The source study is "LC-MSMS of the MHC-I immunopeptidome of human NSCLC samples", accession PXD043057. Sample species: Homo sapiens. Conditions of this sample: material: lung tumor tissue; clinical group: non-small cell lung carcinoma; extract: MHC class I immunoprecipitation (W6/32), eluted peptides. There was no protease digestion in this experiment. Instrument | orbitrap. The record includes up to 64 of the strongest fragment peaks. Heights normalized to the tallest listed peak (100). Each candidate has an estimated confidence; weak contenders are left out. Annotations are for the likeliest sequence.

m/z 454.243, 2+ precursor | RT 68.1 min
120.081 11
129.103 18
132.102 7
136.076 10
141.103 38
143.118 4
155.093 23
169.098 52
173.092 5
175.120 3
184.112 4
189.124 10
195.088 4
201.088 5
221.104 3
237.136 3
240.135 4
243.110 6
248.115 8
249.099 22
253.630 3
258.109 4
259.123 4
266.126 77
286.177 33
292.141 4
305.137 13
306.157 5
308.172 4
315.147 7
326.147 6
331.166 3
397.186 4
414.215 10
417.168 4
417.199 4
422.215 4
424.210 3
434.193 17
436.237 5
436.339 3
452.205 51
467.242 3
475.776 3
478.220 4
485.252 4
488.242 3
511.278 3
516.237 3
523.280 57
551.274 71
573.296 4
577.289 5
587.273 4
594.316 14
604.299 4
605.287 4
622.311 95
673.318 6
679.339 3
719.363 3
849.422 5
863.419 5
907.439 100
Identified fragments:
y2 189.124
y3 286.177
b2 266.126
b3 452.205
b4 551.274
b5 622.311
b6 719.363
b2-H2O 248.115
b2-NH3 249.099
b3-H2O 434.193
b5-H2O 604.299
b5-NH3 605.287
a3 424.210
a4 523.280
a5 594.316
int(AP-CO) 141.103
int(AP) 169.098
int(APA) 240.135
int(QW) 315.147
int(QWV) 414.215
int(QWVA) 485.252
Best candidate: HQWVAPAV
Confidence: firm
Modified residues: none
Monoisotopic mass: 906.4712 Da
Bonds covered: 5 of 7
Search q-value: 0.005